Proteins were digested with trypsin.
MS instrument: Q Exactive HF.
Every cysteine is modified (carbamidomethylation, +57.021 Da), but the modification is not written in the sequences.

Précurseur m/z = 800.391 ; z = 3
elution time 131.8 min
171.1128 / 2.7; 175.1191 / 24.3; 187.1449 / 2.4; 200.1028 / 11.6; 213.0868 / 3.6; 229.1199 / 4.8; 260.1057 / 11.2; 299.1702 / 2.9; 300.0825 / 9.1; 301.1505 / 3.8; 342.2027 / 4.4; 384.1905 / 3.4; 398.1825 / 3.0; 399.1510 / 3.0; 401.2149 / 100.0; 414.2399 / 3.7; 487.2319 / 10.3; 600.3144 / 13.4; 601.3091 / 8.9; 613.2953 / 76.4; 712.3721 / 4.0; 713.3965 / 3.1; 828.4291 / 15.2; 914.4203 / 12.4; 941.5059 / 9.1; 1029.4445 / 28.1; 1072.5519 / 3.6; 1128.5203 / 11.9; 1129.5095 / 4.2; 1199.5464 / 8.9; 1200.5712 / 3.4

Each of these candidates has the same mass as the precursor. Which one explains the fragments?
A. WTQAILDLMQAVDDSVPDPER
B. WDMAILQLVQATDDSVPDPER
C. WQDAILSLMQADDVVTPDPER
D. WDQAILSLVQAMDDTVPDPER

Answer: A
Matched b and y ions: 14 for A, 6 for B, 3 for C and 4 for D.

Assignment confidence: 0.99
Fragment matches: 401.2149 (y_3) | 613.2953 (y_5) | 1029.4445 (y_9) | 175.1191 (y_1) | 828.4291 (b_7) | 600.3144 (b_5) | 914.4203 (y_8) | 1128.5203 (y_10) | 200.1028 (int QA) | 260.1057 (int MQ) | 487.2319 (b_4) | 941.5059 (b_8) | 1199.5464 (y_11) | 229.1199 (int LD) | 342.2027 (int ILD) | 712.3721 (y_6) | 301.1505 (int TQA) | 213.0868 (int PD) | 1072.5519 (b_9) | 384.1905 (y_3-NH3) | 713.3965 (b_6) | 398.1825 (b_3-H2O) | 299.1702 (int QAV) | 171.1128 (int AV)